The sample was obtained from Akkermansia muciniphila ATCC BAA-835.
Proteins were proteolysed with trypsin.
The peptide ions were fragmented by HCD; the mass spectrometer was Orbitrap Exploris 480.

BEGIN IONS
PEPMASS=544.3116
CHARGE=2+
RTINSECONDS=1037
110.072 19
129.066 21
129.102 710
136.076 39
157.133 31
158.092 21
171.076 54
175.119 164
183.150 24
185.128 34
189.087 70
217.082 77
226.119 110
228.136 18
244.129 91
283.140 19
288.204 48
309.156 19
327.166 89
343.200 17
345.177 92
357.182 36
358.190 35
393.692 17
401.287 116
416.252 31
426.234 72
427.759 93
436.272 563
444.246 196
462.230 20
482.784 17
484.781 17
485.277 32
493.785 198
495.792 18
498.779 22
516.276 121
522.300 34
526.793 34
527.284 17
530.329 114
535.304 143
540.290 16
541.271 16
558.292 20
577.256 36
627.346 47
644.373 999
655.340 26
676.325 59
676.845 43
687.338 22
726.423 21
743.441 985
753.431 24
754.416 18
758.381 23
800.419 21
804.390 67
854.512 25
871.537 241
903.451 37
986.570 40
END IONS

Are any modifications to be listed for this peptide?
None.

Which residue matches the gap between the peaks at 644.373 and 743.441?
Measured gap 99.068 versus residue mass 99.068: a match to valine (V).

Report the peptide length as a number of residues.
A total of 9 residues.

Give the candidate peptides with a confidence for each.
TDKVNELLR (confident)

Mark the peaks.
y1-NH3 158.09, y1 175.12, a2 189.09, b2 217.08, int. DK 244.13, y2 288.20, b3-H2O 327.17, int. DKV 343.20, b3 345.18, y3 401.29, a4 416.25, b4-H2O 426.23, y7-NH3^2+ 427.76, y7^2+ 436.27, b4 444.25, y8-H2O^2+ 484.78, y8-NH3^2+ 485.28, y8^2+ 493.79, y4 530.33, parent-H2O^2+ 535.30, b5 558.29, y5-NH3 627.35, y5 644.37, b6 687.34, y6 743.44, b7 800.42, y7-NH3 854.51, y7 871.54, y8 986.57
Probably mixed in: ALVQVDEASR (2+, m/z 544.29): b2 185.13, y4 462.23, y5 577.26, y6 676.33, y7 804.39, y8 903.45